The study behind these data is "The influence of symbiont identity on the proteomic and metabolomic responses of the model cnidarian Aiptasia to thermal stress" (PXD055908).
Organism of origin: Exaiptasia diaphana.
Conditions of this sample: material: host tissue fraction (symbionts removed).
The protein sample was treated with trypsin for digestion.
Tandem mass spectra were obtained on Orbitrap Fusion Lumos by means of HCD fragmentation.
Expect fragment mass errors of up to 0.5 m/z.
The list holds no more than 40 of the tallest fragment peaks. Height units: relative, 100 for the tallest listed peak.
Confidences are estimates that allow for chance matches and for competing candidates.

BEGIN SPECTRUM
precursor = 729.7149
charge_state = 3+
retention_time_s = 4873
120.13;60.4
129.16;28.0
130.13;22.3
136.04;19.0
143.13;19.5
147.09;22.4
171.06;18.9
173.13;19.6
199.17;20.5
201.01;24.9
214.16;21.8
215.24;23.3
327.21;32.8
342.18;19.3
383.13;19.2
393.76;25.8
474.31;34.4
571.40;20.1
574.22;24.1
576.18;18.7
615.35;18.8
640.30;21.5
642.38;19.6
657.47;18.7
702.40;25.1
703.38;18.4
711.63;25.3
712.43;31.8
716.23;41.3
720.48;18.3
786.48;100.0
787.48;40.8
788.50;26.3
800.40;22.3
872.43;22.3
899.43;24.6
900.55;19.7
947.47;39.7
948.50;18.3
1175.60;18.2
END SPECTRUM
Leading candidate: (cam)-VGLFPDNFVELLPDEVQAK
Posterior probability: 70%
Neutral mass: 2186.123 Da
Ion assignments:
* 147.09 = y1
* 574.22 = y5
* 786.48 = y7
* 393.76 = y7(2+)
* 899.43 = y8
* 214.16 = b2
* 327.21 = b3
* 474.31 = b4
* 800.40 = b7
* 947.47 = b8
* 1175.60 = b10
* 872.43 = b15(2+)
* 129.16 = a1 or y1-18
* 571.40 = b5 or y10(2+)
* 120.13 = Imm-F
* 787.48 = y7 isotope
* 948.50 = b8 isotope